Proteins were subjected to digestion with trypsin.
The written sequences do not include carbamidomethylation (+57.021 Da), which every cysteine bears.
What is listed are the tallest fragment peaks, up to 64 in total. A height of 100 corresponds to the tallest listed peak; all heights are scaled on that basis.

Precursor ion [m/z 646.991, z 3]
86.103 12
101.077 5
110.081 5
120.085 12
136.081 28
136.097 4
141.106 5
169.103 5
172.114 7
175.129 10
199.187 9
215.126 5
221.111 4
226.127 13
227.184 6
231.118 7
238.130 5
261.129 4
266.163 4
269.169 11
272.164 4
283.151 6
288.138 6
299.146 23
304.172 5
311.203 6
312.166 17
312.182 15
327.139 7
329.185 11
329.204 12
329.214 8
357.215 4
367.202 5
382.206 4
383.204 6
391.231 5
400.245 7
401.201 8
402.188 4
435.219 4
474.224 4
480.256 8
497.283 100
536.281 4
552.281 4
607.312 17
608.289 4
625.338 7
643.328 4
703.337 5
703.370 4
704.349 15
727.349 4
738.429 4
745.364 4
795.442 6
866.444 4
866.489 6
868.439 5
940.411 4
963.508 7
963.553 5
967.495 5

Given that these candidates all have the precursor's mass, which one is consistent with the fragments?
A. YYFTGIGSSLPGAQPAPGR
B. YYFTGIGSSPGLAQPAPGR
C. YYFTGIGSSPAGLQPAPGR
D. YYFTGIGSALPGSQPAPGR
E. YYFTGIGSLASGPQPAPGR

C

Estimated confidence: 99%
Peak labels:
a1: 136.081
int(TGI): 272.164
a2: 299.146
y3-NH3: 312.166
b2: 327.139
y3: 329.185
y4-NH3: 383.204
y4: 400.245
y5-NH3: 480.256
y5: 497.283
y6: 625.338
b6-H2O: 727.349
y7: 738.429
b6: 745.364
y8: 795.442
y9: 866.489
y10: 963.553